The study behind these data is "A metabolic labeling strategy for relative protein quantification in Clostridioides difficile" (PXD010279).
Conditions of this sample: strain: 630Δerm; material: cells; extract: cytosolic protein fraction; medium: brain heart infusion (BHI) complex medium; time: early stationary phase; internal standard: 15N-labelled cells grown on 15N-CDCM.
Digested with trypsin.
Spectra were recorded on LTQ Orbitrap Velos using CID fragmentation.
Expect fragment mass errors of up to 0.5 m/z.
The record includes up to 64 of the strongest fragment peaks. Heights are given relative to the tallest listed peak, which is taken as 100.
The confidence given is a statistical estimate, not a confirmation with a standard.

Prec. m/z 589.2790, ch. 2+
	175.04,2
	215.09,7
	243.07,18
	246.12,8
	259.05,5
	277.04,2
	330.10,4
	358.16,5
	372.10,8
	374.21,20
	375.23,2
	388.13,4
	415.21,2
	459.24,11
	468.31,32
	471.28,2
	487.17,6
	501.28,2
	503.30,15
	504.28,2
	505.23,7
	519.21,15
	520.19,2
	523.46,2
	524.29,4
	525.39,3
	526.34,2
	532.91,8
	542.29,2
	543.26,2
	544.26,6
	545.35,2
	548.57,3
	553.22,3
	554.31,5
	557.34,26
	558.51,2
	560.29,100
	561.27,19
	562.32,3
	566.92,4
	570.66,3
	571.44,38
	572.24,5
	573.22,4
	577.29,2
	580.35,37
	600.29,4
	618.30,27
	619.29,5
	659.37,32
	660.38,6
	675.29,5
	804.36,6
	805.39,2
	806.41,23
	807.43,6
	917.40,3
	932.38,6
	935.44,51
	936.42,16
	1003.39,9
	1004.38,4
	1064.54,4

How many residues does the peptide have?
Number of residues: 10.

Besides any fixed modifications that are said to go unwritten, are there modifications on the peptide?
Yes, report oxidation on M4.

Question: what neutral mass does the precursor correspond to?
In daltons, 1176.543, from (m/z − 1.00728) × 2.

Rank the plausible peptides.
{"IEEM[+15.9949]VGEQAR": 0.99}

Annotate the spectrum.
[(560.29, "y5"), (935.44, "y8"), (580.35, "precursor-H2O^2+"), (659.37, "y6"), (468.31, "y8^2+"), (618.30, "b5"), (806.41, "y7"), (374.21, "y3"), (561.27, "y5 13C"), (243.07, "b2"), (936.42, "y8 13C"), (503.30, "y4"), (519.21, "b4"), (459.24, "y8-H2O^2+"), (1003.39, "b9"), (246.12, "y2"), (372.10, "b3"), (215.09, "a2"), (660.38, "y6 13C"), (807.43, "y7 13C"), (804.36, "b7"), (932.38, "b8"), (675.29, "b6"), (619.29, "b5 13C"), (1064.54, "y9"), (1004.38, "b9 13C"), (600.29, "b5-H2O"), (917.40, "y8-H2O"), (504.28, "y4 13C"), (175.04, "y1"), (805.39, "b7 13C"), (501.28, "b4-H2O"), (543.26, "y5-NH3"), (542.29, "y5-H2O"), (375.23, "y3 13C"), (520.19, "b4 13C")]

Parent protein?
Enolase (eno, Q181T5), residues 409 to 418.

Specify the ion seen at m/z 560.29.
m/z 560.29 is assigned as y5, that is, the last 5 residues (GEQAR), charge 1+.